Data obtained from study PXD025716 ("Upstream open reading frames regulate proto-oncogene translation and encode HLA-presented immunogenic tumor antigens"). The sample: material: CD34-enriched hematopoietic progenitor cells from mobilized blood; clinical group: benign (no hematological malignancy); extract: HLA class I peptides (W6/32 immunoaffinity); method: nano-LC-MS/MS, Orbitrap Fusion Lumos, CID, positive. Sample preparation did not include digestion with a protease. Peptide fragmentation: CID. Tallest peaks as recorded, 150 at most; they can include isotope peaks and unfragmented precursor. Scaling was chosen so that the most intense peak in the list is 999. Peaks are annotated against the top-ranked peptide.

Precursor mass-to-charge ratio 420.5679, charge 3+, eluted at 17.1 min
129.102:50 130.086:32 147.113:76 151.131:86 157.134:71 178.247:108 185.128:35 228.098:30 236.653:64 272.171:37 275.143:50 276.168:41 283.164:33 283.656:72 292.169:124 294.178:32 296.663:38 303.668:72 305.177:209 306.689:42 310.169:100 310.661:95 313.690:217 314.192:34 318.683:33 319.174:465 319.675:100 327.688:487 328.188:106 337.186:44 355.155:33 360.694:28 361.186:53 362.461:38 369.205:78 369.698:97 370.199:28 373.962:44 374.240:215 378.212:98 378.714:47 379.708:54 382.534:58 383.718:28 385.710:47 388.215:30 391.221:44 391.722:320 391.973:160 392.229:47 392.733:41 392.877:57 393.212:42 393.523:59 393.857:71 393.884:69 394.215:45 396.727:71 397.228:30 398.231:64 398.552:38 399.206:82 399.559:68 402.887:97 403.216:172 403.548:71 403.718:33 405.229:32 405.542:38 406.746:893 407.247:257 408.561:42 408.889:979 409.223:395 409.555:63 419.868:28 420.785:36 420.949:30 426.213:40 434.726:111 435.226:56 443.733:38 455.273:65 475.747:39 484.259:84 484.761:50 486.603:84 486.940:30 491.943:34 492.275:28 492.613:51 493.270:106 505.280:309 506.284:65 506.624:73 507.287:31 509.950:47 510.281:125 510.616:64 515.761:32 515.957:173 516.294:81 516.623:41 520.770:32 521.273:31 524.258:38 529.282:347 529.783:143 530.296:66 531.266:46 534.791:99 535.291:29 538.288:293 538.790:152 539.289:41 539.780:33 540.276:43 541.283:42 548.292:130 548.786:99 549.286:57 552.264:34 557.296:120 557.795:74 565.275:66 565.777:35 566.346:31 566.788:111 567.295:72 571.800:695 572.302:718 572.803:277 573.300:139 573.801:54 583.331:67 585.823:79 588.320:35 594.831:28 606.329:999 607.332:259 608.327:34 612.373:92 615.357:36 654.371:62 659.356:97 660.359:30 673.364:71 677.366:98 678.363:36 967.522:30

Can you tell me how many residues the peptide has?
Residues: 11.

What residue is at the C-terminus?
K, lysine.

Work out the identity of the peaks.
mz,ion
129.10,y1-H2O
130.09,y1-NH3
147.11,y1
157.13,a2
185.13,b2
283.16,b5-H2O++
283.66,b5-NH3++
292.17,b5++
303.67,y5++
318.68,b6-H2O++
319.17,b6-NH3++
319.68,b6-NH3++ M+1
327.69,b6++
328.19,b6++ M+1
369.21,b7-H2O++
369.70,b7-NH3++
370.20,b7-NH3++ M+1
374.24,y3
378.21,b7++
378.71,b7++ M+1
403.22,y7++
403.72,y7++ M+1
434.73,b8-H2O++
435.23,b8-H2O++ M+1
443.73,b8++
455.27,b4
484.26,b9-H2O++
484.76,b9-H2O++ M+1
493.27,b9++
505.28,y4
506.28,y4 M+1
507.29,y4 M+2
529.28,y9-H2O++
529.78,y9-H2O++ M+1
538.29,y9++
538.79,y9++ M+1
539.29,y9++ M+2
548.29,b10-H2O++
548.79,b10-NH3++
549.29,b10-NH3++ M+1
557.30,b10++
557.80,b10++ M+1
583.33,b5
585.82,y10-H2O++
588.32,y5-H2O
594.83,y10++
606.33,y5
607.33,y5 M+1
654.37,b6
659.36,y6-H2O
660.36,y6-H2O M+1
677.37,y6
678.36,y6 M+1
967.52,b9-H2O

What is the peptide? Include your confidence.
- ALRNQATMVQK: 0.99

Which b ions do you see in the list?
b2, b4, b5, b6, b7, b8, b9 and b10.